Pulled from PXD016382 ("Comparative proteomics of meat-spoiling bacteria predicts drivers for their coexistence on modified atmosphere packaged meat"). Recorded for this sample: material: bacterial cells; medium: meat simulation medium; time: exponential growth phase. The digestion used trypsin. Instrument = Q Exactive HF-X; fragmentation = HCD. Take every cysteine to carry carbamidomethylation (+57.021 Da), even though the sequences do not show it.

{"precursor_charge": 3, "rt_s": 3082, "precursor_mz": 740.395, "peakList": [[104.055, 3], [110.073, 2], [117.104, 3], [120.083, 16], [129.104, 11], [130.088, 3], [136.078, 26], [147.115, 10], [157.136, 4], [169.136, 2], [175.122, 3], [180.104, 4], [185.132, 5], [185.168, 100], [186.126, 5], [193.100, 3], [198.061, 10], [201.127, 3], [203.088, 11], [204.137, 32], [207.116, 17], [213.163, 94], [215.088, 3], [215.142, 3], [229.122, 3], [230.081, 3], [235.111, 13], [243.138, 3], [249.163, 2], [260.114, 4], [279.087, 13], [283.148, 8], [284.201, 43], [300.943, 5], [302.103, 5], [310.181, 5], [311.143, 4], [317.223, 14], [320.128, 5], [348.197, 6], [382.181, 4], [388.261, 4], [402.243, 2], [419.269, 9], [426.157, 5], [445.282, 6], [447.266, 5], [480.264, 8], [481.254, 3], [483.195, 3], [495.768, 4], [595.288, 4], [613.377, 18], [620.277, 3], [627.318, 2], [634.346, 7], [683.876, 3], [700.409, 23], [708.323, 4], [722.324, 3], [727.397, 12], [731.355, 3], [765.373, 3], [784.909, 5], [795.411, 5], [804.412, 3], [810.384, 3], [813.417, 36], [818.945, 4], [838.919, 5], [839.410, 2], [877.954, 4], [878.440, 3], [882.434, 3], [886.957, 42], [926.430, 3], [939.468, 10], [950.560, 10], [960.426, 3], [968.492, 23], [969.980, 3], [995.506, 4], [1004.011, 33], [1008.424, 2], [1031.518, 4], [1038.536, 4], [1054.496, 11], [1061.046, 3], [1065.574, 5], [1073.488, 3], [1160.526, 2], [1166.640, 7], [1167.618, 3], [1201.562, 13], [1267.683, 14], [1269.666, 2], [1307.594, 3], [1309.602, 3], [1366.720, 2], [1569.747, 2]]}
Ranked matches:
1) VLAYFGDSVTTDHISPAGAIGK: almost certain
Mods: none; Molecular formula: C100H155N25O32; Intensity explained: 75%; Cleavages seen: 18 of 21; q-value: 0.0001; Precursor neutral mass: 2218.163 Da
Matched peaks: 147.115 y1, 204.137 y2, 317.223 y3, 388.261 y4, 445.282 y5, 613.377 y7, 700.409 y8, 950.560 y10, 1065.574 y11, 1166.640 y12, 1267.683 y13, 634.346 y13(2+), 683.876 y14(2+), 727.397 y15(2+), 784.909 y16(2+), 813.417 y17(2+), 886.957 y18(2+), 968.492 y19(2+), 1004.011 y20(2+), 213.163 b2, 284.201 b3, 447.266 b4, 129.104 y1-H2O, 130.088 y1-NH3, 186.126 y2-H2O, 804.412 y17-H2O(2+), 877.954 y18-H2O(2+), 878.440 y18-NH3(2+), 995.506 y20-NH3(2+), 185.168 a2, 419.269 a4, 157.136 internal LA-CO, 185.132 internal LA, 201.127 internal VT, 207.116 internal AY-CO, 235.111 internal AY, 283.148 internal YF-CO, 311.143 internal YF, 320.128 internal FGD, 348.197 internal LAY, 382.181 internal AYF, 483.195 internal YFGD, 110.073 immonium H, 120.083 immonium F, 136.078 immonium Y